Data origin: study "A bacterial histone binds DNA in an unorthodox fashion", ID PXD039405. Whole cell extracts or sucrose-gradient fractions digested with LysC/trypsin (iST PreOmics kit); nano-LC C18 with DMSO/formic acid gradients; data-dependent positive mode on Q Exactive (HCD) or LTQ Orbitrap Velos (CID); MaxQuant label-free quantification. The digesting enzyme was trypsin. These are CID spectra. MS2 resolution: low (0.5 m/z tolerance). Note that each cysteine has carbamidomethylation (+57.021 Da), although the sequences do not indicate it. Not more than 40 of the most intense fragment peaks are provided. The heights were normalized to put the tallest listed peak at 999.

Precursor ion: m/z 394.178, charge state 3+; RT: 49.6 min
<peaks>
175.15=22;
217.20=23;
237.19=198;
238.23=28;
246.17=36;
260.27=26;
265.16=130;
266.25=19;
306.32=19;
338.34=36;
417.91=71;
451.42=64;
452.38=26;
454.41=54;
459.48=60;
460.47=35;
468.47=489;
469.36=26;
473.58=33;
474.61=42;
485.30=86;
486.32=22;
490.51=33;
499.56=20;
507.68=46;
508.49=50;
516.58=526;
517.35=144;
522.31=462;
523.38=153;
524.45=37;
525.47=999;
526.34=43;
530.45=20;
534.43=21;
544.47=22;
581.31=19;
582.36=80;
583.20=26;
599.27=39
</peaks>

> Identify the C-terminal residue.
R, that is, arginine.

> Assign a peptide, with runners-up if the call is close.
MNTDHPFYR
Posterior probability: 99%

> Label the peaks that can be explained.
y(1) = 175.15; y(2) = 338.34; y(3) = 485.30; y(4) = 582.36; y(6)(2+) = 417.91; y(7)(2+) = 468.47; y(8)(2+) = 525.47; b(2) = 246.17; b(5) = 599.27; y(3) iso1 = 486.32; y(4) iso1 = 583.20

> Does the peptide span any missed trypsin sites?
No.